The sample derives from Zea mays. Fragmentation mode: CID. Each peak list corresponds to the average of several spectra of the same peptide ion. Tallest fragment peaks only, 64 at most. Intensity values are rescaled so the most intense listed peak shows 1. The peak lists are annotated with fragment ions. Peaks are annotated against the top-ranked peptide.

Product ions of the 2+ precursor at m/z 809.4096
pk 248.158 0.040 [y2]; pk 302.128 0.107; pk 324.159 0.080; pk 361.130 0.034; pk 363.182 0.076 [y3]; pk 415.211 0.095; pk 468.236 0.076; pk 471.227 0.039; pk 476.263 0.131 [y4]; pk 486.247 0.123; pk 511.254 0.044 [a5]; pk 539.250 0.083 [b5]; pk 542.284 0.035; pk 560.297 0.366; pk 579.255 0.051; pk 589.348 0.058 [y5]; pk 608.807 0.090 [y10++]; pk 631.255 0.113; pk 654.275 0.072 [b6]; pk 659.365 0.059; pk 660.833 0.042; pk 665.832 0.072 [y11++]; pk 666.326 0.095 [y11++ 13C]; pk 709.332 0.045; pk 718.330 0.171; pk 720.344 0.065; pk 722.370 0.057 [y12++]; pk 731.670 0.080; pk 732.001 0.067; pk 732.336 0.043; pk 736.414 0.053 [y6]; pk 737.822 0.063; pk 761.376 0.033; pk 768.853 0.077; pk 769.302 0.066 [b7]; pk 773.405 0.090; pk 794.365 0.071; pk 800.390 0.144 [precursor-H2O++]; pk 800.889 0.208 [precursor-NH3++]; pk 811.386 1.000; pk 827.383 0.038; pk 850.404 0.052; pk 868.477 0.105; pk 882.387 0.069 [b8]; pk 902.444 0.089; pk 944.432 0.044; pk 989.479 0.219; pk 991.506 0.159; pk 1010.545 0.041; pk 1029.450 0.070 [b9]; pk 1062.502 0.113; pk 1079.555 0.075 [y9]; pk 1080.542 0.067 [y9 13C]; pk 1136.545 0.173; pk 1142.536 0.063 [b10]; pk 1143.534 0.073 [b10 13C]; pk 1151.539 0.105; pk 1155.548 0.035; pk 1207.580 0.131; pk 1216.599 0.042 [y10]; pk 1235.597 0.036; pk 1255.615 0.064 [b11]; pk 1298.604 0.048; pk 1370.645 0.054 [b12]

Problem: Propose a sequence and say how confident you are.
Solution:
1. SSLNHDDIFILDTK - firm, 99%

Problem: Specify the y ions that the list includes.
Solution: y2, y3, y4, y5, y6, y9, y10, y11 and y12.

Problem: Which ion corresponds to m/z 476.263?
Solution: The ion y4 accounts for m/z 476.263: the last 4 residues (LDTK), charge 1+.

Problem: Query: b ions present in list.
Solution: b5, b6, b7, b8, b9, b10, b11 and b12.